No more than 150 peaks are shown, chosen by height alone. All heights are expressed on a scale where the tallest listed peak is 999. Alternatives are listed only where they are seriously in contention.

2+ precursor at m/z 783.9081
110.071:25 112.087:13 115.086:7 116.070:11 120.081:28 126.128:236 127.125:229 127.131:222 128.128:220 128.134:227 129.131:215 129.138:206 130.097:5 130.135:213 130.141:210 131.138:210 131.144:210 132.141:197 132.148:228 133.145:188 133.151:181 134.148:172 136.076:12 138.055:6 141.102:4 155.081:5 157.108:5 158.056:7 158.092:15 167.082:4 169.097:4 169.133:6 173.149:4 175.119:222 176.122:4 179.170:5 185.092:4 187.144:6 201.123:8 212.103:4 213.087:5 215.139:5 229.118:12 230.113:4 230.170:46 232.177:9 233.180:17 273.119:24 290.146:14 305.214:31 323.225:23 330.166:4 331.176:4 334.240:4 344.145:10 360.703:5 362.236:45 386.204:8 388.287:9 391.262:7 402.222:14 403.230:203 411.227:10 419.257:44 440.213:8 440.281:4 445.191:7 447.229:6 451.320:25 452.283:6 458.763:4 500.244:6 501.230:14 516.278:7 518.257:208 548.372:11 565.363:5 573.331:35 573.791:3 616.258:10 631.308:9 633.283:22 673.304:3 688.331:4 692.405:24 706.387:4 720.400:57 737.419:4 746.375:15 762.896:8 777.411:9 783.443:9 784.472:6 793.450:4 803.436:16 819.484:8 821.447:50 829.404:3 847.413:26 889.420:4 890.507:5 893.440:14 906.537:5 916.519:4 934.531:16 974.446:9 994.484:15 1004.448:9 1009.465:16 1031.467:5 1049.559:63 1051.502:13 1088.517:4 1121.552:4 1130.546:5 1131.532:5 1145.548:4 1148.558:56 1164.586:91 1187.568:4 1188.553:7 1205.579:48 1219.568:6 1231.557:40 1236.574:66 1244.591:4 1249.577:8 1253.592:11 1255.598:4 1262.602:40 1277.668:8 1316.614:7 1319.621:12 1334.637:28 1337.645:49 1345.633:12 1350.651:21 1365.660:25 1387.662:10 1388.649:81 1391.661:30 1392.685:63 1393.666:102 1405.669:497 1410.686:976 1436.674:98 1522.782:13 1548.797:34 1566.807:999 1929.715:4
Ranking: {"(tmtpro)-GGPGFTLDDLDR": "confident, 99%"}
Precursor error: +0.4 ppm; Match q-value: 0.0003; Protein match: Breast cancer anti-estrogen resistance protein 1 (Bcar1, Q63767); Organism: Rattus norvegicus
Identified fragments:
  175.12 y1
  290.15 y2
  403.23 y3
  518.26 y4
  633.28 y5
  746.38 y6
  847.41 y7
  994.48 y8
  1051.50 y9
  1148.56 y10
  1205.58 y11
  362.24 b1
  419.26 b2
  573.33 b4
  720.40 b5
  821.45 b6
  934.53 b7
  1049.56 b8
  1164.59 b9
  1277.67 b10
  1392.69 b11
  157.11 y1-H2O
  158.09 y1-NH3
  273.12 y2-NH3
  386.20 y3-NH3
  500.24 y4-H2O
  501.23 y4-NH3
  616.26 y5-NH3
  829.40 y7-H2O
  1130.55 y10-H2O
  1131.53 y10-NH3
  1187.57 y11-H2O
  1188.55 y11-NH3
  803.44 b6-H2O
  916.52 b7-H2O
  334.24 a1
  391.26 a2
  692.41 a5
  793.45 a6
  906.54 a7
  1566.81 parent
  212.10 int(GPG)
  330.17 int(TLD)
  344.15 int(LDD)
  445.19 int(TLDD)
  516.28 int(PGFTL)
  631.31 int(PGFTLD)
  112.09 immonium R-NH3
  120.08 immonium F
  305.21 tag ion
  126.13 tag reporter
  127.13 tag reporter
  127.13 tag reporter
  128.13 tag reporter
  128.13 tag reporter
  129.13 tag reporter
  129.14 tag reporter
  130.14 tag reporter
  130.14 tag reporter
  131.14 tag reporter
  131.14 tag reporter
  132.14 tag reporter
  132.15 tag reporter
  133.15 tag reporter
  133.15 tag reporter
  134.15 tag reporter
  176.12 y1 iso1

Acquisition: Source organism: Rattus norvegicus. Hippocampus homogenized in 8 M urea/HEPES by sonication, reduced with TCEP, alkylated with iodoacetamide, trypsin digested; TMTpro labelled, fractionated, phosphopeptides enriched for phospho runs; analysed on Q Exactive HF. Sample details: material: hippocampus; time: young adult (8 weeks old at start); tmt mix: ethanol gavage and water gavage rats; fraction: 18. Cleavage enzyme: trypsin. The experiment used Q Exactive HF as its mass spectrometer.